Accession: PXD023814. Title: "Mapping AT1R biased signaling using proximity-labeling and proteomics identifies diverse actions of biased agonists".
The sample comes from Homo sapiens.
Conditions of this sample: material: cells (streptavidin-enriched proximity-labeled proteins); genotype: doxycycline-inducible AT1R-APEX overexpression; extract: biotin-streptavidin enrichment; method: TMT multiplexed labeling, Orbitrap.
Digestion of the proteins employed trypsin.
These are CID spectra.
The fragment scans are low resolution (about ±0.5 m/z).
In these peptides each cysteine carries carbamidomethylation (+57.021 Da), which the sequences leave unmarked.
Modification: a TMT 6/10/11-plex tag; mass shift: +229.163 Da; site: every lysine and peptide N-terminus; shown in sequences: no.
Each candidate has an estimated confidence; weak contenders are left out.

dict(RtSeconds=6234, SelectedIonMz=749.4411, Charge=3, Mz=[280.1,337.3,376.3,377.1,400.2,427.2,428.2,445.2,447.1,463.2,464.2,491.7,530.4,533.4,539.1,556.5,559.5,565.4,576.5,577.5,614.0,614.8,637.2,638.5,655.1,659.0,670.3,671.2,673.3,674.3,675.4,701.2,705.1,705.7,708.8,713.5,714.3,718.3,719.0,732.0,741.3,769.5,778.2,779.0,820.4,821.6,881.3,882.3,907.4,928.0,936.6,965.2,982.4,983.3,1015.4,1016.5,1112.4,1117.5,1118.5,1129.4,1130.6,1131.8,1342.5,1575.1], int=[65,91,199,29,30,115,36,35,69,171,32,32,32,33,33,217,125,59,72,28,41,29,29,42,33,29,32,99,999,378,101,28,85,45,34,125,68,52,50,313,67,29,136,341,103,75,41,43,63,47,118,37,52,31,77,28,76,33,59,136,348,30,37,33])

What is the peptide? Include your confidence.
FFMLLTFPLSFPISK 0.99

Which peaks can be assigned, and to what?
673.3 y4
674.3 y4 iso1
556.5 b7-H2O^2
376.3 y1
463.2 y2
778.2 b11-H2O^2
1129.4 b7
559.5 y8^2
820.4 y5
337.3 y4^2
705.1 b10-H2O^2
576.5 y3
907.4 y6
565.4 b7^2
982.4 b6
881.3 b5
614.0 b8^2
445.2 y2-H2O
655.1 b3
1117.5 y8
464.2 y2 iso1
670.3 b9^2
983.3 b6 iso1
637.2 b3-H2O
577.5 y3 iso1

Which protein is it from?
Metal transporter CNNM4 (CNNM4, Q6P4Q7), residues 308 to 322.

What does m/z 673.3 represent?
Ion y4 is the peak at m/z 673.3: the last 4 residues (PISK), charge 1+.